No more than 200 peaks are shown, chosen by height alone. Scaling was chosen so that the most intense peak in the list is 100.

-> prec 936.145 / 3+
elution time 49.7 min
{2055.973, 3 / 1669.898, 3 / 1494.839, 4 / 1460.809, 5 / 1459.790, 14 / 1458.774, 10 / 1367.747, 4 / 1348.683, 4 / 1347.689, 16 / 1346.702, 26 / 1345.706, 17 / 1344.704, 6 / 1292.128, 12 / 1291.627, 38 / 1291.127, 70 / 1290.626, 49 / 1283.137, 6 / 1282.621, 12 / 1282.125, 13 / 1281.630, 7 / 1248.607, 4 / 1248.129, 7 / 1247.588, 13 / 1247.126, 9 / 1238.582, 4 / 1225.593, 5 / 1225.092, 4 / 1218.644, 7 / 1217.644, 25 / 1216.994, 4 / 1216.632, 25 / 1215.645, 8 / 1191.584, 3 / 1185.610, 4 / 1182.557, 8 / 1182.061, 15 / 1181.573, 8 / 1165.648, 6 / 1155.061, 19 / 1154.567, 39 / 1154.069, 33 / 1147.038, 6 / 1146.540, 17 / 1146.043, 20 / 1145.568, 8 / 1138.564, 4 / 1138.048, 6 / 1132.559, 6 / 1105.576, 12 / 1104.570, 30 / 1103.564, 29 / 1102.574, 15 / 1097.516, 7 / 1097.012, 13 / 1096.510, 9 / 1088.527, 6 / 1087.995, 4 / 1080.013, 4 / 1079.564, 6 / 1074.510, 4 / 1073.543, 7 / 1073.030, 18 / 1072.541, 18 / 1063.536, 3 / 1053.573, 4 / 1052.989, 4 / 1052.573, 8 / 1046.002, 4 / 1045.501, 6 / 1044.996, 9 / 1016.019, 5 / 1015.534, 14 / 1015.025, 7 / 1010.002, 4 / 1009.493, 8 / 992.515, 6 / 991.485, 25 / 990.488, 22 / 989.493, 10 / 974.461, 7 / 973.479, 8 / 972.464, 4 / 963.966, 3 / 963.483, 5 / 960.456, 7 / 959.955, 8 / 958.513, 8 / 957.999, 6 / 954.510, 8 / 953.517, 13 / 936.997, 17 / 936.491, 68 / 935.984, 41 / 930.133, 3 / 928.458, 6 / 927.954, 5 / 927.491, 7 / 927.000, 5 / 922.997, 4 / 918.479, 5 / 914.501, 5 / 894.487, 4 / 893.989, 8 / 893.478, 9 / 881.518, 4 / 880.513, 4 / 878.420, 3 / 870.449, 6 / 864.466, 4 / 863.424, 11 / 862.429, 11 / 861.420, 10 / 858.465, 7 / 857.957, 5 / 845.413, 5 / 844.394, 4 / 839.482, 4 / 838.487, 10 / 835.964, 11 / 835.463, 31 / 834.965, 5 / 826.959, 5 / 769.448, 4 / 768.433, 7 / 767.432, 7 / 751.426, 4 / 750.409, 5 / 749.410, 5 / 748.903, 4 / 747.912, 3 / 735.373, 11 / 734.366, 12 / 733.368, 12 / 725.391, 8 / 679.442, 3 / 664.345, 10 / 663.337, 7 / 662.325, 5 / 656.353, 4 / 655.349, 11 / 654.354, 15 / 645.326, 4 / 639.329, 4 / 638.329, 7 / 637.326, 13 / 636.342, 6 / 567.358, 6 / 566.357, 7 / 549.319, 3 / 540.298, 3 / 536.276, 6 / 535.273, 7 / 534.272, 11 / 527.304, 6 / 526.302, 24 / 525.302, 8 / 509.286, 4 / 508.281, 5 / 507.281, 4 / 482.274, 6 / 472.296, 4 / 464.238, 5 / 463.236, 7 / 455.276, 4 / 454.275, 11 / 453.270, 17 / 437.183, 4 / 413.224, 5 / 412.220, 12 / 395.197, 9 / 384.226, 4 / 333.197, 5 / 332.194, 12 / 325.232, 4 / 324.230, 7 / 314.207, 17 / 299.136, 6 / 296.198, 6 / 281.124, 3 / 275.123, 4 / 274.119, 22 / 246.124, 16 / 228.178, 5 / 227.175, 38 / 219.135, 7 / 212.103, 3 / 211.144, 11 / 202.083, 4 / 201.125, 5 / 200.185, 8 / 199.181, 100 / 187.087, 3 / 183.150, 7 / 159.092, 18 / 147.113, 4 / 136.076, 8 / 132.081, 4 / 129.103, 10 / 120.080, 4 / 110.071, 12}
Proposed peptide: IISWYDNEAGYSNKLVDLAQHVASL
Probability: 99%
Mods: none; Formula: C127H192N32O40; Theoretical neutral mass: 2805.3974 Da; Bond coverage: 17 of 24; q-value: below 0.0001; Precursor neutral mass: 2805.413 Da; Order not shown by the fragments: G10-Y11, S12-K14, H21-A23, S24-L25
Ion assignments: 219.135 y2 | 526.302 y5 | 654.354 y6 | 725.391 y7 | 838.487 y8 | 953.517 y9 | 1052.573 y10 | 1165.648 y11 | 1494.839 y14 | 747.912 y14++ | 857.957 y16++ | 893.478 y17++ | 957.999 y18++ | 1015.025 y19++ | 1072.541 y20++ | 1154.069 y21++ | 1247.126 y22++ | 1290.626 y23++ | 227.175 b2 | 314.207 b3 | 663.337 b5 | 201.125 y2-H2O | 508.281 y5-H2O | 636.342 y6-H2O | 637.326 y6-NH3 | 1063.536 y20-H2O++ | 1145.568 y21-NH3++ | 1238.582 y22-NH3++ | 1281.630 y23-H2O++ | 1282.125 y23-NH3++ | 296.198 b3-H2O | 482.274 b4-H2O | 1074.510 b9-H2O | 1132.559 b20-NH3++ | 199.181 a2 | 930.133 precursor-H2O+++ | 246.124 int(SW-CO) | 274.119 int(SW) | 437.183 int(SWY) | 110.071 imm(H) | 136.076 imm(Y) | 159.092 imm(W) | 200.185 a2 M+1 | 228.178 b2 M+1 | 275.123 int(SW) M+1 | 527.304 y5 M+1 | 638.329 y6-NH3 M+1 | 639.329 y6-NH3 M+2 | 858.465 y16++ M+1 | 1015.534 y19++ M+1 | 1053.573 y10 M+1 | 1154.567 y21++ M+1 | 1155.061 y21++ M+2 | 1282.621 y23-NH3++ M+1 | 1291.127 y23++ M+1 | 1291.627 y23++ M+2 | 1292.128 y23++ M+3
Probably mixed in: NSPLLEIIQQAQAMGQK, 2+, precursor 935.00. Ions: 147.113 y1 | 202.083 b2 | 299.136 b3 | 332.194 y3 | 412.220 b4 | 463.236 y4 | 525.302 b5 | 534.272 y5 | 662.325 y6 | 733.368 y7 | 767.432 b7 | 861.420 y8 | 880.513 b8 | 1102.574 y10 | 1215.645 y11

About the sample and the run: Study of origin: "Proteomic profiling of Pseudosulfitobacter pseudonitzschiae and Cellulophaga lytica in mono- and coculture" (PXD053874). Species listed for the study: Cellulophaga lytica and Pseudosulfitobacter pseudonitzschiae. Sample conditions: material: cells from agar colonies; medium: RMAR agar (1.2% agar). Protease: trypsin. Instrument and fragmentation method: Orbitrap Exploris 480, HCD.